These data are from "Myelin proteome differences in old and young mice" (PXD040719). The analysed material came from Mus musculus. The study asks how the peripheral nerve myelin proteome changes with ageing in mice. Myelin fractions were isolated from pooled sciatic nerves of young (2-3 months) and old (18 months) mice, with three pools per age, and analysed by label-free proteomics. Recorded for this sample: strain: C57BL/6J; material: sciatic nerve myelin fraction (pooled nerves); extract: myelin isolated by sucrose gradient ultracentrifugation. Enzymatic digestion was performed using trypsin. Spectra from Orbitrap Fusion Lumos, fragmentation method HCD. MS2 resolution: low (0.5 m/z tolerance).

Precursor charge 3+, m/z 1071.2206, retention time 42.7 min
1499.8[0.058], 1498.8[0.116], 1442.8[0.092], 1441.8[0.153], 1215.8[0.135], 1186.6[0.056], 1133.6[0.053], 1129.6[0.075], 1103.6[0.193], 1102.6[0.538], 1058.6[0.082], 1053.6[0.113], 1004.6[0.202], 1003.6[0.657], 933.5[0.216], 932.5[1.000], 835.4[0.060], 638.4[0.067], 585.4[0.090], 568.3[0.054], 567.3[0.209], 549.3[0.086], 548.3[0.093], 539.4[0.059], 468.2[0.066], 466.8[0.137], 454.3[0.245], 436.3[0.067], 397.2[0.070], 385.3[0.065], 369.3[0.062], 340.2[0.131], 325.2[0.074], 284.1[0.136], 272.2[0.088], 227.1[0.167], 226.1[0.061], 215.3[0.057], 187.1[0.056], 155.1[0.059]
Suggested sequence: TLGISLPQVELASFGEAGPEIVAPSAEGTAGSR
Certainty: 0.90
Formula: C140H227N37O49 | Monoisotopic mass: 3210.6408 Da | Mass error: -0.3 ppm | Bond coverage: 12 of 32 | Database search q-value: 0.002 | From protein: Periaxin (Prx, O55103) | Location: 1088-1120 | Measured neutral mass: 3210.640 Da | Order not fixed by the main ion series: T1-L2, S5-L6, P7-A17, P19-E20, S25-E27, G28-R33
Fragment matches: y_6 548.3, y_9 +SAE 835.4, y_10 +P 932.5, y_10²⁺ 466.8, y_11 +A 1003.6, y_12 +V 1102.6, y_13 +I 1215.8, y_15 +PE 1441.8, y_16 +G 1498.8, b_2 +TL 215.3, b_3 +G 272.2, b_4 +I 385.3, b_6 +SL 585.4, b_5-H2O 454.3, b_6-H2O 567.3, b_6-H2O+i 568.3, y_10+i 933.5, y_11+i 1004.6, y_12+i 1103.6, y_15+i 1442.8, y_16+i 1499.8